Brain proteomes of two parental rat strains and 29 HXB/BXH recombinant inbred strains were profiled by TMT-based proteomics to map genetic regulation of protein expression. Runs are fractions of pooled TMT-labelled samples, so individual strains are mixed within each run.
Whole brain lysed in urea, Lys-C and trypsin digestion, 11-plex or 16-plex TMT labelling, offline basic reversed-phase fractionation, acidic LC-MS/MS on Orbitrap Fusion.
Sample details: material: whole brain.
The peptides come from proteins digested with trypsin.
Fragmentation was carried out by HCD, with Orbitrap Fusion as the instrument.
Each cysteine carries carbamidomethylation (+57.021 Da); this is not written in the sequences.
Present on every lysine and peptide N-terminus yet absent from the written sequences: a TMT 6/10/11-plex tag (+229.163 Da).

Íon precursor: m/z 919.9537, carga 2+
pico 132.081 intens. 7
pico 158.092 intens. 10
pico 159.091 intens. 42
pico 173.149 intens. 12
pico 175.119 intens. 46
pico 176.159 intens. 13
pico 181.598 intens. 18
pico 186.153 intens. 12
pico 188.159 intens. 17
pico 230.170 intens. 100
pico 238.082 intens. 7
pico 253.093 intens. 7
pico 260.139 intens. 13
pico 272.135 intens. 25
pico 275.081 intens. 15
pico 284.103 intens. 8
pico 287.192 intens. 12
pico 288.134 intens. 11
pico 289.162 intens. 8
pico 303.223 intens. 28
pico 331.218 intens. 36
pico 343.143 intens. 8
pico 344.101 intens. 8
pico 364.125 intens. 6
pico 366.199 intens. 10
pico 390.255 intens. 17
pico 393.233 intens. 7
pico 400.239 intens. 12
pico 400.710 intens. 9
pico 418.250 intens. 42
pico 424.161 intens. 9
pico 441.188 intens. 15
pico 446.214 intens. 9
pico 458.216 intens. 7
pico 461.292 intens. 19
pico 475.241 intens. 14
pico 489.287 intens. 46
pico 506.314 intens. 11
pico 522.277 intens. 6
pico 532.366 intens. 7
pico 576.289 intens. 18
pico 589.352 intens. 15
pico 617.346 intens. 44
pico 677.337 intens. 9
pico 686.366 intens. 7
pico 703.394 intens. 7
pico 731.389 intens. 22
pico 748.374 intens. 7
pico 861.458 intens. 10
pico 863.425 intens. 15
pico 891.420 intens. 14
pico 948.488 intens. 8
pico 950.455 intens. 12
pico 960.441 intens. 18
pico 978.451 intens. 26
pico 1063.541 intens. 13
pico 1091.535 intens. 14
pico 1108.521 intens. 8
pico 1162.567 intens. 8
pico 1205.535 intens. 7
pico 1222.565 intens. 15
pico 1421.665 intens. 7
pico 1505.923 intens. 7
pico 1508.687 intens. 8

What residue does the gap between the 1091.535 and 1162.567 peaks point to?
With a residue mass of 71.037, alanine (A) matches the gap of 71.032.

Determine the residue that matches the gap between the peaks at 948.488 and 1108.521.
It works out to 160.033, which fits cysteine (C) with carbamidomethylation (residue mass 160.031).

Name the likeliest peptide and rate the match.
TSAQNCSLATTWNR
Certainty: very high
Lower-ranked matches: none

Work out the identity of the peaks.
158.092  y1-NH3
159.091  immonium W
175.119  y1
230.170  tag ion
260.139  int TW-CO
272.135  y2-NH3
275.081  int NC
288.134  int TW
289.162  y2
303.223  a1
331.218  b1
390.255  a2
400.239  b2-H2O
418.250  b2
458.216  y3-NH3
461.292  a3
475.241  y3
489.287  b3
576.289  y4
589.352  a4
617.346  b4
677.337  y5
703.394  a5
731.389  b5
748.374  y6
861.458  y7
863.425  a6
891.420  b6
948.488  y8
950.455  a7
960.441  b7-H2O
978.451  b7
1063.541  a8
1091.535  b8
1108.521  y9
1162.567  b9
1205.535  y10-NH3
1222.565  y10
1421.665  y12
1508.687  y13

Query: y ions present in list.
y1, y2, y3, y4, y5, y6, y7, y8, y9, y10, y12 and y13.

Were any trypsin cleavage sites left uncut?
Missed cleavages: none.

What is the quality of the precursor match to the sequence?
The calculated m/z comes out at 919.9545, for an error of -0.8 ppm.

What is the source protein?
Large ribosomal subunit protein mL37 (Mrpl37, Q6AXT0), residues 202 to 215.